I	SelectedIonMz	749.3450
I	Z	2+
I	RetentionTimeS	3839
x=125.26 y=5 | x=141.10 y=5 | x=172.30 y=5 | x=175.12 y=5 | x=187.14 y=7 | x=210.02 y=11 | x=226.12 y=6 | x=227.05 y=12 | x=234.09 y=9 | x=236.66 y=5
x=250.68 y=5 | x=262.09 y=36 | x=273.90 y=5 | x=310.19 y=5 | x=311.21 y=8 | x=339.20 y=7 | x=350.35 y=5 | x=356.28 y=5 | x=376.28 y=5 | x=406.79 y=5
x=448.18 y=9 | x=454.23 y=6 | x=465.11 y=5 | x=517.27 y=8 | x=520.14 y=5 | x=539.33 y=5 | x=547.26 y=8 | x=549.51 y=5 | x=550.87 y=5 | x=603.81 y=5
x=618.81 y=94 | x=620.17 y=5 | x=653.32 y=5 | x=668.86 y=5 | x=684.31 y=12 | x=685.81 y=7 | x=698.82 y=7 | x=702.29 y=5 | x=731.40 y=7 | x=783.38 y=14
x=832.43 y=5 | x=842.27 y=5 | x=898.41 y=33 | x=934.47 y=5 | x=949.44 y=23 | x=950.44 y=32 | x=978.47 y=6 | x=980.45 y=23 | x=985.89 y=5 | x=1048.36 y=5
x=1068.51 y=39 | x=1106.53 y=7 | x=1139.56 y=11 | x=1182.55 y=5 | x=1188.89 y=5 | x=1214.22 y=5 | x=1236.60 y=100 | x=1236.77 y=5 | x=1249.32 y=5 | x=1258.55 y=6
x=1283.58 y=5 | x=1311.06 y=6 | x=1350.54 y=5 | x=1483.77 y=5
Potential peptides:
1) TC(+57.02)PAGIDVSC(+57.02)YVR (99%)
Modified residues: carbamidomethylation on C2 and carbamidomethylation on C10
Elemental formula: C62H100N18O21S2
Calculated mass: 1496.6752 Da
Precursor error: +0.2 ppm
Share of listed intensity explained: 52%
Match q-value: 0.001
Protein: Hydrogenase subunit (cbdbA849, A0A916KMI7)
Residues: 134-146
Protein's organism: Dehalococcoides mccartyi
Precursor neutral mass: 1496.675 Da
Order not fixed by the main ion series: G5-I6, S9-V12
Assignments:
  175.12 y1
  226.12 int PAG
  234.09 a2
  262.09 b2
  339.20 int PAGI
  454.23 int PAGID
  618.81 y11++
  684.31 y5
  698.82 y12++
  783.38 y6
  898.41 y7
  1068.51 y9
  1139.56 y10
  1236.60 y11

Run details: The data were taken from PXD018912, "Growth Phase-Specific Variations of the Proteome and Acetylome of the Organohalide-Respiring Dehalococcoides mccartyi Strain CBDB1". organism=Dehalococcoides mccartyi CBDB1. Recorded for this sample: strain: CBDB1; material: cells; medium: carbonate-buffered synthetic medium with acetate, hydrogen and 1,2,3-trichlorobenzene. The proteins underwent trypsin digestion.